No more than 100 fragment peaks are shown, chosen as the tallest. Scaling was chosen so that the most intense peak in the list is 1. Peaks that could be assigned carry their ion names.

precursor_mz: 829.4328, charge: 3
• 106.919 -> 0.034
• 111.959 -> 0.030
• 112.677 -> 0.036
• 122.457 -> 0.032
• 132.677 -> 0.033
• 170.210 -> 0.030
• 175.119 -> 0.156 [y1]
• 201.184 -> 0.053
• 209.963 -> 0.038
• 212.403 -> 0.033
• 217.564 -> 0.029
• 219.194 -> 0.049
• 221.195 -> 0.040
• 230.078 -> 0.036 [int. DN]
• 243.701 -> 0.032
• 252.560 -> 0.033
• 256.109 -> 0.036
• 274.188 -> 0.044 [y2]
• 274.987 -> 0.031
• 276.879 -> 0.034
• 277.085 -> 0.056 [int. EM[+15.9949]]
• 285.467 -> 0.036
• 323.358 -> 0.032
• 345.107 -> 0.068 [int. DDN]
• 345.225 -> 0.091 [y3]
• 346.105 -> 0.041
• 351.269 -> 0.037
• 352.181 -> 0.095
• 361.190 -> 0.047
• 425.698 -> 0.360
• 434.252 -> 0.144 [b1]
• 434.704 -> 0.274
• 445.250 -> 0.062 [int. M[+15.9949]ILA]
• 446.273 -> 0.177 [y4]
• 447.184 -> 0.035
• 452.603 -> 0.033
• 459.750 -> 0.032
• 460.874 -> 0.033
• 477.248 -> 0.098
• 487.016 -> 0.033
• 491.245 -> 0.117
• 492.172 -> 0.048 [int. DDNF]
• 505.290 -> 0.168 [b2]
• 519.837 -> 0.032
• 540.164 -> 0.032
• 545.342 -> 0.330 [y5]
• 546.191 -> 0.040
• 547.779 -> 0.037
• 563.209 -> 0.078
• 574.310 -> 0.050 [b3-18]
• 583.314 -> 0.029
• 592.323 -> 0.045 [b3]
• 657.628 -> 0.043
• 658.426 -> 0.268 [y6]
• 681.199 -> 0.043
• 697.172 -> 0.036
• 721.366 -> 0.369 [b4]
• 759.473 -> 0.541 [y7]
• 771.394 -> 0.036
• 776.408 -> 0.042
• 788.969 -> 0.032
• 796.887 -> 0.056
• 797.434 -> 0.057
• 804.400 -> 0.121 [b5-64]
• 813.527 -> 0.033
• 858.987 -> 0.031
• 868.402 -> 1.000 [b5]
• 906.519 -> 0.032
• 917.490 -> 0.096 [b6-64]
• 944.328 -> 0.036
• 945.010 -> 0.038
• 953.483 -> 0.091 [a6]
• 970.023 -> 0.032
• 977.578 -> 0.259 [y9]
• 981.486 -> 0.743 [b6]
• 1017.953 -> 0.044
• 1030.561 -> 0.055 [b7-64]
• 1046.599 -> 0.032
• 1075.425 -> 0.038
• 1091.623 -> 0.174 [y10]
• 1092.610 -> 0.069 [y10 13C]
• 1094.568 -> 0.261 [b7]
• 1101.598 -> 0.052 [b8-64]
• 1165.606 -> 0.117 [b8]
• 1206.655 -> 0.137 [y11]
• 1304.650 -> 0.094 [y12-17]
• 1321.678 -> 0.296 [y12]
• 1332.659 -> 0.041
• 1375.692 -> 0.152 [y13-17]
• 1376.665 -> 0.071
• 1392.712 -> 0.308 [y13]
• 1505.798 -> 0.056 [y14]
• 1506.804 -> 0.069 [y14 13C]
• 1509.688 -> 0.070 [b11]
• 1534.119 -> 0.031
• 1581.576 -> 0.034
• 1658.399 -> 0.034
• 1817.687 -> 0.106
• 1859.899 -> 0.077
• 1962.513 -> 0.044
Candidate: [+304.2054]-EASEM[+15.9949]ILADDNFATIVTAVR (confident)
Modifications: an iTRAQ 8-plex tag on the N-terminus and oxidation on M5 | Elemental formula: C100[13C]7H176N27[15N]O37S | Calculated monoisotopic mass: 2485.2677 Da | Backbone bonds with an ion: 18 of 19 | Measured neutral mass: 2485.277 Da | Residues whose order the peaks leave open: F12-A13

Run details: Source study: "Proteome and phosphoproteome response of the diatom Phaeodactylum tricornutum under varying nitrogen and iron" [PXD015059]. Species sampled: Phaeodactylum tricornutum. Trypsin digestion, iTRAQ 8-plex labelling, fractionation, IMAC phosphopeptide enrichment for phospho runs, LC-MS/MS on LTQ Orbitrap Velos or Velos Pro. Sample conditions: material: cells; fraction: fraction 2. These spectra were measured on LTQ Orbitrap Velos.